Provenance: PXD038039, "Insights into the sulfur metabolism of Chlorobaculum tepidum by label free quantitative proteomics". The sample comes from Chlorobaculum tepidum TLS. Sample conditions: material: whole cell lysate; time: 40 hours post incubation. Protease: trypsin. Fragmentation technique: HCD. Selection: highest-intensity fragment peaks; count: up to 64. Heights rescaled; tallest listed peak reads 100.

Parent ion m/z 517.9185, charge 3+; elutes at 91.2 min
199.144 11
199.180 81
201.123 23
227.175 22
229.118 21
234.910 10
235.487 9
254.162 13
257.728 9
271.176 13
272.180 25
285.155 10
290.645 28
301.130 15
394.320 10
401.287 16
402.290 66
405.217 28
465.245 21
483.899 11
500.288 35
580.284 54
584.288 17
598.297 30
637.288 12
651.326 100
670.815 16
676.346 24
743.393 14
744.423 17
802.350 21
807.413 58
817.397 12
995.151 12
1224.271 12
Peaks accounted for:
mz,ion
465.245,y4
651.326,y5
807.413,y7
254.162,b2
598.297,b6
802.350,b8
580.284,b6-H2O
290.645,b6-H2O^2+
Sequence: RPGEGTM[Oxidation]GVWNGFK, 90%
Mods: oxidation on M7; Theoretical neutral mass: 1550.7300 Da; Mass error: +2.4 ppm; Share of listed intensity explained: 37%; Backbone bonds with an ion: 6 of 13; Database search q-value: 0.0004; From protein: site-specific DNA-methyltransferase (adenine-specific) (CT1729, Q8KBQ5); Location: 500-513; Taxon: Chlorobaculum tepidum; Precursor neutral mass: 1550.734 Da; Order taken from the database: R1-P2, G3-T6, N11-K14